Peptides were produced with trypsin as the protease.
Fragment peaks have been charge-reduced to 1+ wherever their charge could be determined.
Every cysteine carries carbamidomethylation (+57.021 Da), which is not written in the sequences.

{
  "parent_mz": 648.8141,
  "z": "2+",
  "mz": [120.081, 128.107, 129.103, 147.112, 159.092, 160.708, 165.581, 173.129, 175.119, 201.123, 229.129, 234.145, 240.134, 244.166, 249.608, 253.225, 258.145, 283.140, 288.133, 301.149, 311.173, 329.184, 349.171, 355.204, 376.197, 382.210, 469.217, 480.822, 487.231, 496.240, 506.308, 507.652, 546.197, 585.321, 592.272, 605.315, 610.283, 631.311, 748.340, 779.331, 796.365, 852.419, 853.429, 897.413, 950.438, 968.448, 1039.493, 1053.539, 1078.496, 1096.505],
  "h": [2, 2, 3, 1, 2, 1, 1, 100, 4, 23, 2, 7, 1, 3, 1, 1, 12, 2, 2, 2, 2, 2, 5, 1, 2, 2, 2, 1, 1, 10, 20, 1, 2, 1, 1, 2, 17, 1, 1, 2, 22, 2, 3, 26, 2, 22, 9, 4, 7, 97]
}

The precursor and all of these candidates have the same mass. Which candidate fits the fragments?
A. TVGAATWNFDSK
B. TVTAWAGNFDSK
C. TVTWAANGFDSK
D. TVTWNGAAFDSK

A - TVGAATWNFDSK. Matched fragment ions of the b and y series: 13 for A, 7 for B, 6 for C and 6 for D.

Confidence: high, 99%
Identified fragments: 120.081 (imm. F) | 129.103 (y_1-18) | 147.112 (y_1) | 159.092 (imm. W) | 173.129 (a_2) | 201.123 (b_2) | 234.145 (y_2) | 240.134 (b_3-18) | 258.145 (b_3) | 288.133 (int. TW) | 301.149 (int. GAAT) | 311.173 (b_4-18) | 329.184 (b_4) | 349.171 (y_3) | 382.210 (b_5-18) | 496.240 (y_4) | 592.272 (y_5-18) | 610.283 (y_5) | 779.331 (y_6-17) | 796.365 (y_6) | 897.413 (y_7) | 950.438 (y_8-18) | 968.448 (y_8) | 1039.493 (y_9) | 1078.496 (y_10-18) | 1096.505 (y_10)